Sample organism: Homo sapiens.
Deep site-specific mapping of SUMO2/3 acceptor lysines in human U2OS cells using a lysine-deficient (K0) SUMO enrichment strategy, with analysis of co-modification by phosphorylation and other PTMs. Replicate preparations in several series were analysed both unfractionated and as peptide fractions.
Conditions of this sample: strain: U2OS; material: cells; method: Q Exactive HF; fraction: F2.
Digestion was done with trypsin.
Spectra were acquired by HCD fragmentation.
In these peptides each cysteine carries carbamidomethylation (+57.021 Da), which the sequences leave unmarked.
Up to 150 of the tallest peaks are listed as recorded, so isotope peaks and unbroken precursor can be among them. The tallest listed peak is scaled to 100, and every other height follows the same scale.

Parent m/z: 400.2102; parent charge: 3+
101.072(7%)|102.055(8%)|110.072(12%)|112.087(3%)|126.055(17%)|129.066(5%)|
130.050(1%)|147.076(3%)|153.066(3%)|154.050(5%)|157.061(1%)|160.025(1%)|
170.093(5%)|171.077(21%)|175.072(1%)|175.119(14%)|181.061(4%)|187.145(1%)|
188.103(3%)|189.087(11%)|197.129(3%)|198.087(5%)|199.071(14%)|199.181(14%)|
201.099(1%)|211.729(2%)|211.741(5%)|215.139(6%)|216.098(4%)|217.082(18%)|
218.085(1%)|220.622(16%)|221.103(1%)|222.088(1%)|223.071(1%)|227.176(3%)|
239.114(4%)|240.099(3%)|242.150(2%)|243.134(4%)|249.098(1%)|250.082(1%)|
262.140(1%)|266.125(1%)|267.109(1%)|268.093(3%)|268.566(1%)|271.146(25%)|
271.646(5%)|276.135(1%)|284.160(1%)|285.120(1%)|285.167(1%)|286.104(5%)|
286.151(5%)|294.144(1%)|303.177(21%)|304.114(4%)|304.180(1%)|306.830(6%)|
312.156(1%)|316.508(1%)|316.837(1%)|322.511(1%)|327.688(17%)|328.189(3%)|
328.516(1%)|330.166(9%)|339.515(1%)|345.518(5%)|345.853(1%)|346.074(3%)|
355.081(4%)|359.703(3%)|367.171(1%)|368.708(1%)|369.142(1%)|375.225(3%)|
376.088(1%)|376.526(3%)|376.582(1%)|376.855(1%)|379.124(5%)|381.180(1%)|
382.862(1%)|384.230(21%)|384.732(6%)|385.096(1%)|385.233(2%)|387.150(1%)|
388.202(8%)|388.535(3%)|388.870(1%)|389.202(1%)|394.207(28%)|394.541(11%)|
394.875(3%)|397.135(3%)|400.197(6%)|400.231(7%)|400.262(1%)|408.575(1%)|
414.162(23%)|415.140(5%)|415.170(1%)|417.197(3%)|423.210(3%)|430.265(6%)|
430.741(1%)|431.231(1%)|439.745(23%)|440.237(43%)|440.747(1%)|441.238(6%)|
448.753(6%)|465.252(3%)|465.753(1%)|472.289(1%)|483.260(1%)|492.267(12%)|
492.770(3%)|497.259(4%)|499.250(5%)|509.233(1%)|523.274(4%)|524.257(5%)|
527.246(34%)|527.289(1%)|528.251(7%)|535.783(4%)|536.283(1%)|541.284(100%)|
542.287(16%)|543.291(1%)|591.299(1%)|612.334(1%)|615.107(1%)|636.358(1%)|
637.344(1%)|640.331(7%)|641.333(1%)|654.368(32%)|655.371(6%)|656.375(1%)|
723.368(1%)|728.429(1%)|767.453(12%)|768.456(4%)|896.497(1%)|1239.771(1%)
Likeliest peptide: QSSELITHQR, 99%
Mods: none
Calculated monoisotopic mass: 1197.6102 Da
Precursor error: -1.2 ppm
Intensity explained: 78%
From protein: Zinc finger protein 397 (ZNF397, Q8NF99)
Organism: Homo sapiens
Neutral mass: 1197.609 Da
Annotated peaks: 101.072: a1, 102.055: imm. E, 110.072: imm. H, 112.087: imm. R-NH3, 147.076: int SS-CO, 157.061: int SS-H2O, 175.072: int SS, 175.119: y1, 187.145: int IT-CO, 188.103: a2, 189.087: int SE-CO, 197.129: int IT-H2O, 198.087: b2-H2O, 199.071: b2-NH3, 199.181: int LI-CO, 215.139: int IT, 216.098: b2, 217.082: int SE, 218.085: int SE+i, 220.622: y3²⁺, 221.103: int TH-H2O, 227.176: int LI, 239.114: int TH, 243.134: int EL, 262.140: y4-H2O²⁺, 266.125: int HQ, 271.146: y4²⁺, 271.646: y4²⁺+i, 285.120: b3-H2O, 285.167: y2-H2O, 286.104: b3-NH3, 286.151: y2-NH3, 303.177: y2, 304.114: int SSE, 304.180: y2+i, 312.156: int SEL-H2O, 327.688: y5²⁺, 328.189: y5²⁺+i, 328.516: y8³⁺, 330.166: int SEL, 367.171: int THQ, 375.225: y6-H2O²⁺, 384.230: y6²⁺, 384.732: y6²⁺+i, 385.233: y6²⁺+2i, 394.207: prec-H2O³⁺, 394.541: prec-H2O³⁺+i, 394.875: prec-H2O³⁺+2i, 414.162: b4-H2O, 417.197: int SSEL, 423.210: y3-NH3, 439.745: y7-H2O²⁺, 440.237: y3, 441.238: y3+i, 448.753: y7²⁺, 483.260: y8-H2O²⁺, 492.267: y8²⁺, 492.770: y8²⁺+i, 523.274: y4-H2O, 524.257: y4-NH3, 527.246: b5-H2O, 528.251: b5-H2O+i, 535.783: y9²⁺, 536.283: y9²⁺+i, 541.284: y4, 542.287: y4+i, 543.291: y4+2i, 636.358: y5-H2O, 637.344: y5-NH3, 640.331: b6-H2O, 641.333: b6-H2O+i, 654.368: y5, 655.371: y5+i, 656.375: y5+2i, 767.453: y6, 768.456: y6+i, 896.497: y7